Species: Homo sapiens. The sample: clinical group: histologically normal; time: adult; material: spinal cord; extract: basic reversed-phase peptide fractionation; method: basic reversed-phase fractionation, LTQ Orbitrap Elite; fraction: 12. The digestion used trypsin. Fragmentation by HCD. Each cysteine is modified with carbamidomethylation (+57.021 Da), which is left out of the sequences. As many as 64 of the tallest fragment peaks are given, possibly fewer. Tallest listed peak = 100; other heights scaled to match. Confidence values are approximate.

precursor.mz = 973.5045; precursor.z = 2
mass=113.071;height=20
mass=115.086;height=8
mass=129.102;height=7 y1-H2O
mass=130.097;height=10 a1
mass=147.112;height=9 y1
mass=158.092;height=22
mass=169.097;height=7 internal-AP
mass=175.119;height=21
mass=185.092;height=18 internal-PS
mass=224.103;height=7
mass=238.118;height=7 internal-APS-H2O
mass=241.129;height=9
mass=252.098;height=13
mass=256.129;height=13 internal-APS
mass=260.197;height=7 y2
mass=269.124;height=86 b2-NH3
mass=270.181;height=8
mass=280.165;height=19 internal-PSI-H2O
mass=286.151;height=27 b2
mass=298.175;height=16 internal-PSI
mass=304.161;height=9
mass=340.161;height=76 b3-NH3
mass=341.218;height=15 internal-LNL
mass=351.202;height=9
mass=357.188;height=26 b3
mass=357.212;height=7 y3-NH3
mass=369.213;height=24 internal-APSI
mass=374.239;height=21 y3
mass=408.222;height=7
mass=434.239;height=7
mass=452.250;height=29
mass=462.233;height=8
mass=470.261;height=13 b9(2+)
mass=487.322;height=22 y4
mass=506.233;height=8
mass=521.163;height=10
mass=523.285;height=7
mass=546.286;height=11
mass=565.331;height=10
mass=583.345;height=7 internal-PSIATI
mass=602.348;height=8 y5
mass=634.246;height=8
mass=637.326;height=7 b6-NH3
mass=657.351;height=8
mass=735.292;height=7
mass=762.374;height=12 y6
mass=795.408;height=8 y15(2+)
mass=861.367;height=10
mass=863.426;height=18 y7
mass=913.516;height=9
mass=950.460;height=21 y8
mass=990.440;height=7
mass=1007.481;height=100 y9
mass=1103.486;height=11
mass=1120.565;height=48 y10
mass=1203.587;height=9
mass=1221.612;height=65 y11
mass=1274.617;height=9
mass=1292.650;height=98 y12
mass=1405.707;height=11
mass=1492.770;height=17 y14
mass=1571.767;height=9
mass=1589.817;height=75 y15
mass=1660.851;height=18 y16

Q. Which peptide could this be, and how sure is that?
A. R[+0.9840]QAPSIATIGSTCDLNLK (prob. 99%)